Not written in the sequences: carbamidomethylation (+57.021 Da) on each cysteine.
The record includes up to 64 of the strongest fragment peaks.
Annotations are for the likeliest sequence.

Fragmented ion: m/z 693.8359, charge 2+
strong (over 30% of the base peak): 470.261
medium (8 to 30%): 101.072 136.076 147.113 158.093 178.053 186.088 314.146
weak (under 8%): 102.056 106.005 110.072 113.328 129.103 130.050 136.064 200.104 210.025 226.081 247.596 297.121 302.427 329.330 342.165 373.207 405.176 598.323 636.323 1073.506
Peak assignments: 147.113 (y1 +K), 373.207 (y3 +PE), 470.261 (y4 +P), 598.323 (y5 +Q), 186.088 (b2 +NA), 314.146 (b3 +Q), 129.103 (y1-H2O), 297.121 (b3-NH3), 158.093 (a2), 200.104 (internal AQ), 405.176 (internal AGEF), 101.072 (immonium Q), 102.056 (immonium E)
Likeliest peptide: NAQAGEFAQPPEK
Probability correct: 0.99
Mods: none
Molecular formula: C60H91N17O21
Share of listed intensity explained: 73%
Precursor neutral mass: 1385.657 Da
Residues the ladder does not order: N1-A2, A4-A8, P11-E12

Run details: Protease: trypsin. Run on Orbitrap Fusion. Peaks come from MaxQuant's processed lists, in which most multiply charged fragments are given as 1+.